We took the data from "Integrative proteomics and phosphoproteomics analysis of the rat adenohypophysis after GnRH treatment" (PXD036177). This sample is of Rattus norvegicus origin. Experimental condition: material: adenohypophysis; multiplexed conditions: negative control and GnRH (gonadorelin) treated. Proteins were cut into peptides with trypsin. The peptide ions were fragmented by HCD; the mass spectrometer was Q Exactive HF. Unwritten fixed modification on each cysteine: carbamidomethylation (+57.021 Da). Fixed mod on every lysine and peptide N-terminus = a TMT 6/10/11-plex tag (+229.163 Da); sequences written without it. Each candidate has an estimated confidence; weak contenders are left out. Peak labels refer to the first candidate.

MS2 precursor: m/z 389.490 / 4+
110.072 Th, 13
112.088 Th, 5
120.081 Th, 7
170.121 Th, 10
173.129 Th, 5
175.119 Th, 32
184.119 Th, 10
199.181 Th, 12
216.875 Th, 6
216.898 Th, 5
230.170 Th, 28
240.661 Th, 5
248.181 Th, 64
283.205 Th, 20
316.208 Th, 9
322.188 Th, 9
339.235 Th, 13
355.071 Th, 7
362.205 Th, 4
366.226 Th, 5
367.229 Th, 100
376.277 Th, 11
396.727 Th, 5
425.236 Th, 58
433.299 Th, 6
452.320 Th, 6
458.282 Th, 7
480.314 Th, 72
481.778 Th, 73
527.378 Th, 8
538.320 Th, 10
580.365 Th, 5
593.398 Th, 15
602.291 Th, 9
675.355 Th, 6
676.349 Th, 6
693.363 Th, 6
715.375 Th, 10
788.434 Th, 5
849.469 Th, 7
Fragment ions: {"175.119": "y1 +R", "481.778": "y6^2+", "538.320": "y7^2+ +L", "480.314": "b2 +IH", "240.661": "b2^2+", "593.398": "b3 +L", "452.320": "a2", "110.072": "H immonium", "112.088": "R-17 immonium", "230.170": "whole tag"}
Candidates:
1) IHLMQNGKR (0.70)